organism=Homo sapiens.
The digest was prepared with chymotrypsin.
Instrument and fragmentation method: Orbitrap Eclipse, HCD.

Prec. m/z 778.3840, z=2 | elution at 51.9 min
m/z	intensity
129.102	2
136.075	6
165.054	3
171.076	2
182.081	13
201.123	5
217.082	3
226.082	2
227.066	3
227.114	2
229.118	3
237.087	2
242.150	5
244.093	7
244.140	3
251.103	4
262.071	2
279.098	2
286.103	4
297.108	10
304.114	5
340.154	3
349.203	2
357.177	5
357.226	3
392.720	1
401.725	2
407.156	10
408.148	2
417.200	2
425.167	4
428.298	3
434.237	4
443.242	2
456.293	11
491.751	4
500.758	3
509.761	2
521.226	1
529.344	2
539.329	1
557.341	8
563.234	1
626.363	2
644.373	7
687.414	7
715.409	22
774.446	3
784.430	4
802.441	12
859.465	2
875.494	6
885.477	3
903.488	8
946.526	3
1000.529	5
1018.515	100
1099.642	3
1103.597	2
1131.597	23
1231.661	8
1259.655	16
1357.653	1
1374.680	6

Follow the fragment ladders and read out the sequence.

The precursor ion (m/z 778.3840, charge 2+) has a neutral mass of 1554.753 Da.

y series, read from the C-terminus, starting from water plus a proton (19.018):
y1 182.081: +163.063 = Y
y2 297.108: +115.027 = D
y3 425.167: +128.059 = Q
Whole peptide (MH+) minus the last y ion: 1130.59 = a stretch that the mass alone does not identify

b ladder (N-terminus first), start = proton (1.007):
b2 244.140: +243.133 = perhaps D + K, or R + S (order unknown)
b3 357.226: +113.086 = L/I
b4 456.293: +99.067 = V
b5 557.341: +101.048 = T
b6 644.373: +87.032 = S
b7 715.409: +71.036 = A
b8 802.441: +87.032 = S
b9 903.488: +101.047 = T
b10 1018.515: +115.027 = D
b11 1131.597: +113.082 = L/I
b12 1259.655: +128.058 = Q
b13 1374.680: +115.025 = D
From the final b ion to the full peptide (MH+, water subtracted): 163.07 = Y

What the steps support is (243.133 Da)LVTSASTDLQDY; they leave the rest open. Any L could be I.

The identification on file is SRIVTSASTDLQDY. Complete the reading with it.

SR weighs 243.133, for the gap of 243.133.
Total: 1554.753 Da calculated, 1554.753 Da from the precursor.

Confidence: near certain
Peak annotations: 1018.515 = b10, 1131.597 = b11, 715.409 = b7, 1259.655 = b12, 182.081 = y1, 802.441 = b8, 456.293 = b4, 407.156 = y3-18, 297.108 = y2, 903.488 = b9, 1231.661 = a12, 557.341 = b5, 244.093 = internal QD, 687.414 = a7, 644.373 = b6, 136.075 = immonium Y, 1374.680 = b13, 875.494 = a9, 242.150 = internal LQ, 201.123 = internal VT, 304.114 = internal STD, 357.177 = internal DLQ, 425.167 = y3, 784.430 = b8-18, 286.103 = internal STD-18, 774.446 = a8, 244.140 = b2, 229.118 = internal DL, 428.298 = a4, 885.477 = b9-18, 500.758 = b10-18(2+), 217.082 = internal TD, 357.226 = b3, 1103.597 = a11, 279.098 = y2-18, 227.114 = b2-17, 401.725 = b8(2+), 509.761 = b10(2+), 349.203 = b7-18(2+), 626.363 = b6-18, 417.200 = internal STDL, 443.242 = b9-18(2+), 529.344 = a5, 539.329 = b5-18, 1357.653 = b13-17, 521.226 = y4-17, 392.720 = b8-18(2+)